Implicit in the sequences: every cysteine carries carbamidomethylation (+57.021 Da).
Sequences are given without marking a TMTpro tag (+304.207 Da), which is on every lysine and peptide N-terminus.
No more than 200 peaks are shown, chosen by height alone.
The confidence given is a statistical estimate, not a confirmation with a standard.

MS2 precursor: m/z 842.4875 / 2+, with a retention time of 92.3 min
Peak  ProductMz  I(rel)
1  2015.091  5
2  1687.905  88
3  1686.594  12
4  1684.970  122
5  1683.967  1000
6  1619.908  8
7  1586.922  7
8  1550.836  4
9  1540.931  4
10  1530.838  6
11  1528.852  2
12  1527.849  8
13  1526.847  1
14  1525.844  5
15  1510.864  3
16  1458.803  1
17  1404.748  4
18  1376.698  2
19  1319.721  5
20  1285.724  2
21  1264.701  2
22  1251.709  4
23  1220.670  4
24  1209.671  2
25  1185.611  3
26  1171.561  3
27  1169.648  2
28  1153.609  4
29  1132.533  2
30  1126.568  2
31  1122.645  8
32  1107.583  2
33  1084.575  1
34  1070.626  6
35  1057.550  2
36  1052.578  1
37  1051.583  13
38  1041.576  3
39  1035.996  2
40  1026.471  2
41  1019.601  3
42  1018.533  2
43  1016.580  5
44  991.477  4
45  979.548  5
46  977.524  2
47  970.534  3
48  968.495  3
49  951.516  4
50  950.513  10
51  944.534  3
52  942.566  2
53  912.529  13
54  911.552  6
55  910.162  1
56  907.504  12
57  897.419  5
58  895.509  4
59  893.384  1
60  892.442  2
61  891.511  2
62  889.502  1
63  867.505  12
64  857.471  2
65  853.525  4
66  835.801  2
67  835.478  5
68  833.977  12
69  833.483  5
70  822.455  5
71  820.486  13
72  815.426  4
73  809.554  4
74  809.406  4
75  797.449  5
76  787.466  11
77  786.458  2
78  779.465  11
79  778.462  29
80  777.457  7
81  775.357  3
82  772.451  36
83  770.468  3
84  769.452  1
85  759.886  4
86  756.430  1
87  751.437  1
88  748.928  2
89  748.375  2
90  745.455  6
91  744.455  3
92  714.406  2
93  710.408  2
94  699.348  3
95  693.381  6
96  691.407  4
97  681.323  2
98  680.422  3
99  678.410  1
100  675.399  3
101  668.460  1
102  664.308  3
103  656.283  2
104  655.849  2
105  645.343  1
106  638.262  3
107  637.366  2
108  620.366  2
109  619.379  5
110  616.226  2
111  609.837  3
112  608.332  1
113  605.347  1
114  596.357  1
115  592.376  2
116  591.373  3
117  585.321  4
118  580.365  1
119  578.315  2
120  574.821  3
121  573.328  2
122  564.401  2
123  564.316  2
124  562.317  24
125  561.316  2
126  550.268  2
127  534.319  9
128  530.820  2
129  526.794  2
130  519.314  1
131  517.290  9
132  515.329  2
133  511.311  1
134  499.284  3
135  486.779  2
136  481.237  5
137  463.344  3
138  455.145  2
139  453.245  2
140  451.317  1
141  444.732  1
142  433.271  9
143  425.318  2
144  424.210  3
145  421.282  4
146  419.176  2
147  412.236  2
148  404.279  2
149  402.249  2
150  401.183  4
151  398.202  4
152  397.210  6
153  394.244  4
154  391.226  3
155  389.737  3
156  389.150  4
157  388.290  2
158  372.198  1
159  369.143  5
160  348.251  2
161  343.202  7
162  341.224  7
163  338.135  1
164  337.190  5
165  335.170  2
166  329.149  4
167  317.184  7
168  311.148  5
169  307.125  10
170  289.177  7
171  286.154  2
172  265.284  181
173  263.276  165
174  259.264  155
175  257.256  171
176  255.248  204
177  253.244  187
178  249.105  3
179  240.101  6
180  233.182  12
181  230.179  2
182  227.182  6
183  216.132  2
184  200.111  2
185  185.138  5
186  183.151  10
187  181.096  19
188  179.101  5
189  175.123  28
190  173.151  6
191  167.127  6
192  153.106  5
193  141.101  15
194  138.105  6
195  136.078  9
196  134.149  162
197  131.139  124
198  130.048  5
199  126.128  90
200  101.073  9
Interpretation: QEPIPTAQLVQR
Conf.: tentative
Ion assignments: y3 402.249, y4 515.329, y8 912.529, y10 1122.645, y11 1251.709, b1 433.271, b2 562.317, b4 772.451, b6 970.534, b7 1041.576, b8 1169.648, y2-NH3 286.154, y7-H2O 797.449, y8-NH3 895.509, b9-H2O 1264.701, a2 534.319, a4 744.455, precursor-H2O^2+ 833.483, precursor-NH3^2+ 833.977, precursor 1683.967, reporter ion 126.128, reporter ion 131.139, reporter ion 134.149, precursor isotope 1684.970

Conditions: The biological material was derived from Cricetulus griseus. Conditions of this sample: run type: fraction series; strain: CHO-K1 GS; material: cells; extract: tryptic peptides, high pH reversed-phase fraction; fraction: fraction 2. The digestion used trypsin. Source instrument: timsTOF Pro.